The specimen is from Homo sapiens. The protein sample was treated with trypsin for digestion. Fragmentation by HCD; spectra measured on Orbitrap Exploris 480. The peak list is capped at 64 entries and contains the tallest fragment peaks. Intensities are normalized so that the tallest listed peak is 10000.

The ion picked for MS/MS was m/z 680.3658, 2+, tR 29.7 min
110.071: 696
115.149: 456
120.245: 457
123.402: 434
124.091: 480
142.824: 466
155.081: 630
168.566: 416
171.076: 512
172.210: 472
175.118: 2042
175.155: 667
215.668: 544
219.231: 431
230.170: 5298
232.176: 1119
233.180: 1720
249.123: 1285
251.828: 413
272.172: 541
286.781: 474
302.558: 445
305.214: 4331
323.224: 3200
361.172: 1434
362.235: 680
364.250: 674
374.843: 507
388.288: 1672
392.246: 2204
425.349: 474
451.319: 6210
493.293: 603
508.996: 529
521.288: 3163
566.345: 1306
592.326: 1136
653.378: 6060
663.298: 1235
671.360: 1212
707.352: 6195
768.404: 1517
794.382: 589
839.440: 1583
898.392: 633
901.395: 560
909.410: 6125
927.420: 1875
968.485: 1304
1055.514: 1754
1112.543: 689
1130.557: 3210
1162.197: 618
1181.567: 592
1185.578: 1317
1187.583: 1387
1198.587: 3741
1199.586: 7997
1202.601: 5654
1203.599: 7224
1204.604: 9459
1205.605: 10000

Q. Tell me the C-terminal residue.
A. Lysine, K.

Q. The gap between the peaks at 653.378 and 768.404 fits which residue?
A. Between the peaks lies a gap of 115.026, matching aspartate (D), for which the residue mass is 115.027.

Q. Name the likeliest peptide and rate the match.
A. [+304.2071]-SEADSDK[+304.2071]
ID confidence: 99%
Other contenders: nothing close

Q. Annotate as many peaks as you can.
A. cleaved tag = 305.214 | a(1) = 364.250 | b(1) = 392.246 | y(1) = 451.319 | a(2) = 493.293 | b(2) = 521.288 | y(2) = 566.345 | b(3) = 592.326 | y(3) = 653.378 | prec-H2O++ = 671.360 | b(4) = 707.352 | y(4) = 768.404 | b(5) = 794.382 | y(5) = 839.440 | b(6) = 909.410 | y(6) = 968.485